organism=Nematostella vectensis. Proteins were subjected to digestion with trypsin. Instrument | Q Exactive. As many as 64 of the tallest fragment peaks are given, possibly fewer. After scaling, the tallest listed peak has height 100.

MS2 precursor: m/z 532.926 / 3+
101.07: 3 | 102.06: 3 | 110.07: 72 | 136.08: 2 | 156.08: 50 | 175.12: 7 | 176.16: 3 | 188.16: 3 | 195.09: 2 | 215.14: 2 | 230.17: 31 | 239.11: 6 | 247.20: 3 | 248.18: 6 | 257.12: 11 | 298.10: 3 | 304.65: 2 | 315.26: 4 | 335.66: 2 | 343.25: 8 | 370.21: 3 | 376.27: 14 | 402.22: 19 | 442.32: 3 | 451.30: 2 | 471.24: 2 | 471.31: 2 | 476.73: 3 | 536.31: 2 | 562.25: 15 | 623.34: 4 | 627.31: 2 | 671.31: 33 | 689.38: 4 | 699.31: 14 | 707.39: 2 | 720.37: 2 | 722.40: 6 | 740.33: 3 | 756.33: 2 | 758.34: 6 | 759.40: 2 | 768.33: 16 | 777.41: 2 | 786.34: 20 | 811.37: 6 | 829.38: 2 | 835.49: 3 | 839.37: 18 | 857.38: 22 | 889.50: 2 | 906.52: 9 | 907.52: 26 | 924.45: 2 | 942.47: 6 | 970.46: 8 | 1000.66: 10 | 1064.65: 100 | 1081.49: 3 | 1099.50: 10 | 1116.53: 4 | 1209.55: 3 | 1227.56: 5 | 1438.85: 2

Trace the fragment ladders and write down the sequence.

Precursor m/z 532.926 at 3+ works out to 1595.756 Da neutral mass.

The y-ion series, read from the C-terminus, with a start of 19.018 (water plus a proton):
y1 156.08: +137.06 = H
y2 257.12: +101.04 = T
y3 370.21: +113.09 = L/I
y5 627.31: +257.10 = a gap consistent with A + W, or C(+57.02) + P, or E + Q
Mass difference, last y ion to MH+: 969.45 = residues not identified by this step

With a proton (1.007) as the starting point, the b ladder from the N-terminus reads:
b2 402.22: +401.21 = a gap consistent with D + G, after taking off the terminal +229.16
b3 562.25: +160.03 = C(+57.02)
b4 699.31: +137.06 = H
b5 786.34: +87.03 = S
b6 857.38: +71.04 = A
b7 970.46: +113.08 = L/I
b8 1099.50: +129.04 = E
b9 1227.56: +128.06 = Q
(MH+ - H2O) less the final b ion: 351.19 = residues not identified by this step

Sequence with mass gaps: [gap 401.21]C[Carbamidomethyl]HSALEQLTH. I and L are not distinguished.

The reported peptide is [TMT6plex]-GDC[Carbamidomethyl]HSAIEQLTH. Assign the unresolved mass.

- [TMT6plex]-GD: calculated 401.211, observed 401.21
The peptide's calculated mass is 1595.756 Da.

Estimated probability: 0.99
What each peak is: {"110.07": "H immonium", "156.08": "y1", "671.31": "a4", "230.17": "intact tag", "857.38": "b6", "786.34": "b5", "402.22": "b2", "839.37": "b6-H2O", "768.33": "b5-H2O", "562.25": "b3", "699.31": "b4", "257.12": "y2", "1099.50": "b8", "970.46": "b7", "239.11": "y2-H2O", "942.47": "a7", "758.34": "a5", "1227.56": "b9", "101.07": "Q immonium", "1209.55": "b9-H2O", "298.10": "C[Carbamidomethyl]H internal", "1081.49": "b8-H2O", "370.21": "y3", "102.06": "E immonium", "476.73": "b7-H2O^2", "829.38": "a6", "215.14": "LT internal", "627.31": "y5"}